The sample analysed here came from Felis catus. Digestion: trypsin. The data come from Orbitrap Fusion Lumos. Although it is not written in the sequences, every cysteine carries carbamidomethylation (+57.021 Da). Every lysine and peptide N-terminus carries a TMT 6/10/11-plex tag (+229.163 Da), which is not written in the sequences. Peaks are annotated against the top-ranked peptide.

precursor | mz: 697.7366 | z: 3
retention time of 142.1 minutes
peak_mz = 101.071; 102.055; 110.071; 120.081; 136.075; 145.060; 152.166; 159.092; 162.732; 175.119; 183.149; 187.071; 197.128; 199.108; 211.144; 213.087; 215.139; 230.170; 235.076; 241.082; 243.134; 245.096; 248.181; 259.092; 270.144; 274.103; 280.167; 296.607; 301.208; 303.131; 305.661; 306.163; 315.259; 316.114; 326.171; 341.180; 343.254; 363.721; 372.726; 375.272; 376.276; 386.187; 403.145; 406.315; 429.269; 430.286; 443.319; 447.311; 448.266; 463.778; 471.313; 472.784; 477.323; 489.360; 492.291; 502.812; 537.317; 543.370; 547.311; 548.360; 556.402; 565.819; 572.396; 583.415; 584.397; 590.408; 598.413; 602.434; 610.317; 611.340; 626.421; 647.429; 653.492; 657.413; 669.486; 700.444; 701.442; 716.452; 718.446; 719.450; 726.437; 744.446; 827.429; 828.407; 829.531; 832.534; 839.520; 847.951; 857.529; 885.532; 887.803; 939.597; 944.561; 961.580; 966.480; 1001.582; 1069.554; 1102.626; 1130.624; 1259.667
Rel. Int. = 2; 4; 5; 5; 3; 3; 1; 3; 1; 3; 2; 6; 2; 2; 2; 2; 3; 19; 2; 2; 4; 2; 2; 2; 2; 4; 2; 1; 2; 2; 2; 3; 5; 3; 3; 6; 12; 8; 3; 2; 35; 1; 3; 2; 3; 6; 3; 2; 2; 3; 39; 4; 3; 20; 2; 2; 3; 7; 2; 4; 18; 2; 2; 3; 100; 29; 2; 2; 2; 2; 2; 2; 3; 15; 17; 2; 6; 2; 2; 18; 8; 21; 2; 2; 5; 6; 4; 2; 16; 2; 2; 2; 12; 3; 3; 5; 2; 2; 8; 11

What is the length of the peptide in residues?
15 amino acid residues.

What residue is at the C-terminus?
Lysine, written K.

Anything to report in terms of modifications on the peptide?
No.

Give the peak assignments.
m/z 376.276: y1
m/z 489.360: y2
m/z 590.408: y3
m/z 719.450: y4
m/z 832.534: y5
m/z 961.580: y6
m/z 430.286: b2
m/z 543.370: b3
m/z 657.413: b4
m/z 744.446: b5
m/z 857.529: b6
m/z 944.561: b7
m/z 1001.582: b8
m/z 1130.624: b9
m/z 1259.667: b10
m/z 572.396: y3-H2O
m/z 701.442: y4-H2O
m/z 472.784: y6-NH3^2
m/z 726.437: b5-H2O
m/z 839.520: b6-H2O
m/z 716.452: a5
m/z 829.531: a6
m/z 1102.626: a9
m/z 274.103: internal SGE
m/z 316.114: internal GEE
m/z 403.145: internal SGEE
m/z 102.055: immonium E
m/z 230.170: whole tag

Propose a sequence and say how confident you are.
SILNSLSGEELETLK (98%)

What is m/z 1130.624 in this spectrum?
The annotation at m/z 1130.624 is b9, which stands for the first 9 residues (SILNSLSGE), charge 1+.